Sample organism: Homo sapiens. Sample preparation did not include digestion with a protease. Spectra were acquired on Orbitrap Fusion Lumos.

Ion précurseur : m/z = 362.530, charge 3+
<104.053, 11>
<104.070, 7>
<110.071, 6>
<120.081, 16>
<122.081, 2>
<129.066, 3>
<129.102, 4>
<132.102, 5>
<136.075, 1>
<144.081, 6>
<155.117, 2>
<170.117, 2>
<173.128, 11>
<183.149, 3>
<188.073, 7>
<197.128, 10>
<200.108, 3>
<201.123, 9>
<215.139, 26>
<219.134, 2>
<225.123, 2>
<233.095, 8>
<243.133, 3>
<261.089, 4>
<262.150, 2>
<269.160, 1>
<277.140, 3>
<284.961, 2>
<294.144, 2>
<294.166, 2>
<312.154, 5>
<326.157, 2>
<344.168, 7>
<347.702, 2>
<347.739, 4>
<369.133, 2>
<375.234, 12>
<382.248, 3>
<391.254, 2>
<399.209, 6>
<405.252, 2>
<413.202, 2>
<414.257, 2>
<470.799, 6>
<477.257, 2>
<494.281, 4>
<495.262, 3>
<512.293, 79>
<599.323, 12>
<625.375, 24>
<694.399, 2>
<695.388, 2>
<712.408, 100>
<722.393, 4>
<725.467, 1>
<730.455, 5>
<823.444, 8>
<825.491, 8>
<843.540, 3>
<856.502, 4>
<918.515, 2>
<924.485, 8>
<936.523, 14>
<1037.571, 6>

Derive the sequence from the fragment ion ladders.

The precursor has m/z 362.530 and charge 3+, which gives a neutral mass of 1084.568 Da.

y ions in order from the C-terminus, measured from water plus a proton (19.018):
y1 132.102: +113.084 = L/I
y2 219.134: +87.032 = S
y3 375.234: +156.100 = R
y4 512.293: +137.059 = H
y5 625.375: +113.082 = L/I
y6 712.408: +87.033 = S
y7 825.491: +113.083 = L/I
Difference between MH+ and the last y ion: 260.08 = a gap that fits E + M (order open)

Combined: [260.08]LSLHRSL. These steps give only the mass of each gap. L is written for L/I.

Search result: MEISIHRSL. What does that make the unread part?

Gap 260.08 -> ME (260.083)
Whole peptide: calculated 1084.570 Da, measured 1084.568.

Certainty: very strong, 99%
Peak labels: 104.053 [M immonium], 110.071 [H immonium], 132.102 [y1], 201.123 [y2-H2O], 215.139 [int. EI-CO], 219.134 [y2], 225.123 [int. EI-H2O], 233.095 [a2], 243.133 [int. EI], 261.089 [b2], 294.166 [int. HR], 347.702 [y6-H2O++], 375.234 [y3], 494.281 [y4-H2O], 495.262 [y4-NH3], 512.293 [y4], 625.375 [y5], 694.399 [y6-H2O], 695.388 [y6-NH3], 712.408 [y6], 825.491 [y7], 936.523 [y8-H2O]